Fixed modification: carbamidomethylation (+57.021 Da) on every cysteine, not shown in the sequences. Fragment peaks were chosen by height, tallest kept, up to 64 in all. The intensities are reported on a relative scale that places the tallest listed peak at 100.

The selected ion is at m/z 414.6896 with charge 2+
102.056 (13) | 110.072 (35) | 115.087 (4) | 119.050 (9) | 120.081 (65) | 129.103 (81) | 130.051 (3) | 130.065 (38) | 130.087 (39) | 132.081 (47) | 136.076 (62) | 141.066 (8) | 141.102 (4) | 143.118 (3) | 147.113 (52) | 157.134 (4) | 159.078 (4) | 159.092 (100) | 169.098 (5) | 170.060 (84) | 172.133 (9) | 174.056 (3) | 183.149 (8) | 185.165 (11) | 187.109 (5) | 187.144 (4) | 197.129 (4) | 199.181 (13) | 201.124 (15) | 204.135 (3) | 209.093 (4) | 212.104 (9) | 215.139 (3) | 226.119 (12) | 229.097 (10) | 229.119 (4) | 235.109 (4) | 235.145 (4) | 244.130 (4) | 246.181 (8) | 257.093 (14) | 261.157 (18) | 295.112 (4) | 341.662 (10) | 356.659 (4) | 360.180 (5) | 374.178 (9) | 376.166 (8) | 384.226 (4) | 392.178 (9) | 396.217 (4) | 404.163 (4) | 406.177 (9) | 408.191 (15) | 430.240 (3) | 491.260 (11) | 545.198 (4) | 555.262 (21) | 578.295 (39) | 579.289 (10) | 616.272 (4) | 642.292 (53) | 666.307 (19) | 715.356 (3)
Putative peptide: WSFM[+15.9949]NK (almost certain)
Molecular formula: C38H53N9O10S
Mass error: +1.3 ppm
Share of listed intensity explained: 47%
Bond coverage: 5 of 5
Organism: Homo sapiens
Observed mass: 827.365 Da
Residues the ladder does not order: none
Peaks accounted for:
m/z 159.092: W immonium
m/z 129.103: y1-H2O
m/z 120.081: F immonium
m/z 642.292: y5
m/z 147.113: y1
m/z 578.295: y5-CH4SO
m/z 130.087: y1-NH3
m/z 555.262: y4
m/z 261.157: y2
m/z 408.191: y3
m/z 491.260: y4-CH4SO
m/z 406.177: precursor-NH3(2+)
m/z 244.130: y2-NH3

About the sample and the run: Sample from Homo sapiens. Sample details: method: Q Exactive, LC-MS/MS. For digestion, trypsin was used. MS/MS fragmentation: HCD.